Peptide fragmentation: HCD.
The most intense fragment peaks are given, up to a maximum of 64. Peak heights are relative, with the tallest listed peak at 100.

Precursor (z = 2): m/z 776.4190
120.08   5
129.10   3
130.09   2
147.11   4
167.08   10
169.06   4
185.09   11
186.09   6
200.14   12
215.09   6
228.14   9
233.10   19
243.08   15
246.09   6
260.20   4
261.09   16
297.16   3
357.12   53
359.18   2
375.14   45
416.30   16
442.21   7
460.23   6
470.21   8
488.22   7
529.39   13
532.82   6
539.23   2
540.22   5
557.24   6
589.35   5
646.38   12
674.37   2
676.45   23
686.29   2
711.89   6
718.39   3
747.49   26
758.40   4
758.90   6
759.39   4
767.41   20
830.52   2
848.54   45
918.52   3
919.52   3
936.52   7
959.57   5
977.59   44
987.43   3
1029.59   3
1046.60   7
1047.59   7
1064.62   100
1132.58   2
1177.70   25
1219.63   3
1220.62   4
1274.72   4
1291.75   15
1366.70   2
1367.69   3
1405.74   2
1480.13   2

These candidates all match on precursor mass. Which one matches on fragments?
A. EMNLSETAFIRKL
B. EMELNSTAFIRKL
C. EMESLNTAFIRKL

Choice A, EMNLSETAFIRKL.

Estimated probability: 0.99
Peak annotations: 120.08 imm F, 200.14 NL-CO internal, 228.14 NL internal, 233.10 a2, 243.08 b2-H2O, 246.09 MN internal, 260.20 y2, 261.09 b2, 357.12 b3-H2O, 359.18 MNL internal, 375.14 b3, 416.30 y3, 460.23 a4, 470.21 b4-H2O, 488.22 b4, 529.39 y4, 532.82 y9^2+, 557.24 b5-H2O, 589.35 y10^2+, 646.38 y11^2+, 676.45 y5, 686.29 b6-H2O, 711.89 y12^2+, 747.49 y6, 767.41 p-H2O^2+, 830.52 y7-H2O, 848.54 y7, 959.57 y8-H2O, 977.59 y8, 1046.60 y9-H2O, 1047.59 y9-NH3, 1064.62 y9, 1177.70 y10, 1274.72 y11-NH3, 1291.75 y11